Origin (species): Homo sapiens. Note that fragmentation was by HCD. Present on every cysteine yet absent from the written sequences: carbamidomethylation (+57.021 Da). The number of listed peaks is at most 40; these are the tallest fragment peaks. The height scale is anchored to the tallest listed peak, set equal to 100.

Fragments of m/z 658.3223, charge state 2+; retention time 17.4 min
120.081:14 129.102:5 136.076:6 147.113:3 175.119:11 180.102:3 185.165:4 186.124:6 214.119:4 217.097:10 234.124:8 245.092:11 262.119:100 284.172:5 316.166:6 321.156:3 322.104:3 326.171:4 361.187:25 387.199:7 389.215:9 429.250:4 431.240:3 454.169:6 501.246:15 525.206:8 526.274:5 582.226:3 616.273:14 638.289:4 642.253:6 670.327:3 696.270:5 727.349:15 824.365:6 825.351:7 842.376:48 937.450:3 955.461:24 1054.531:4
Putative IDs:
1. FNVIN[+0.9840]GGSHAGNK - 0.99
Error: -1.2 ppm; Precursor neutral mass: 1314.630 Da
Fragment assignments:
b2 262.119
y9 842.376
b3 361.187
y10 955.461
y8 727.349
imm F 120.081
b2-NH3 245.092
y4 389.215
a2 234.124
y9-NH3 825.351
y9-H2O 824.365
NV-CO internal 186.124
y5 526.274
y1-H2O 129.102
y11 1054.531
NV internal 214.119
y1 147.113
y7 670.327
y10-H2O 937.450